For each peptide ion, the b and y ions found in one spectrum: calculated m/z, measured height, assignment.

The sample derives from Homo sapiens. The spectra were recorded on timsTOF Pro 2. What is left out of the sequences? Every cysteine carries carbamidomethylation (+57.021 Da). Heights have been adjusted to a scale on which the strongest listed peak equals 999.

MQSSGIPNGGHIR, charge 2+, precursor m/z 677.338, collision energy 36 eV
482.2834,350 y4
604.2759,505 b6
750.4006,999 y7
920.5061,310 y9
1007.5381,396 y10
1094.5702,126 y11

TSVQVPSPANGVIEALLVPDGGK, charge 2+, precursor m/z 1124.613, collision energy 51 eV
288.1554,757 b3
416.2140,450 b4
473.2354,999 y5
515.2824,485 b5
572.3038,653 y6
612.3351,745 b6
685.3879,127 y7
699.3672,883 b7
796.4199,462 b8
798.4720,399 y8
867.4570,566 b9
869.5091,202 y9
981.5000,410 b10
998.5517,779 y10
1111.6357,537 y11
1137.5898,410 b12
1267.7256,866 y13

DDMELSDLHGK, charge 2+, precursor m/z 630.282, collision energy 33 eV
341.1932,350 y3
362.1017,271 b3
454.2773,428 y4
491.1442,492 b4
569.3042,265 y5
656.3362,204 y6
769.4203,999 y7
806.2873,201 b7
898.4629,280 y8
1029.5034,149 y9
1113.4517,230 b10

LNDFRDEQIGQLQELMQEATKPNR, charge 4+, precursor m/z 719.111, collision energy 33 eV
386.2146,289 y3
514.3096,262 y4
537.7717,364 y9++
615.3573,431 y5
646.3307,511 b5
658.8151,480 b11++
658.8350,324 y11++
686.3944,471 y6
722.8643,999 y12++
761.3577,453 b6
779.3864,808 b13++
779.4063,311 y13++
815.4370,382 y7
843.4356,342 y14++
843.9077,266 b14++
871.9464,240 y15++
890.4003,226 b7
928.4883,369 y16++
943.4955,102 y8
1018.4589,364 b8
1074.5360,484 y9
1131.5430,413 b9
1187.6201,93 y10
1188.5643,639 b10

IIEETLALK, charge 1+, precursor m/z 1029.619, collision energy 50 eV
331.2340,540 y3
444.3181,911 y4
485.2606,425 b4
545.3657,358 y5
586.3083,938 b5
674.4083,999 y6
699.3923,797 b6
770.4294,965 b7
883.5135,844 b8
916.5350,479 y8

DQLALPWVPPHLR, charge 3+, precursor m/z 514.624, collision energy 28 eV
288.2030,830 y2
357.1768,63 b3
425.2619,506 y3
428.2140,577 b4
501.2876,978 y8++
541.2980,380 b5
619.3674,676 y5
638.3508,563 b6
718.4359,992 y6
904.5152,999 y7
1001.5679,295 y8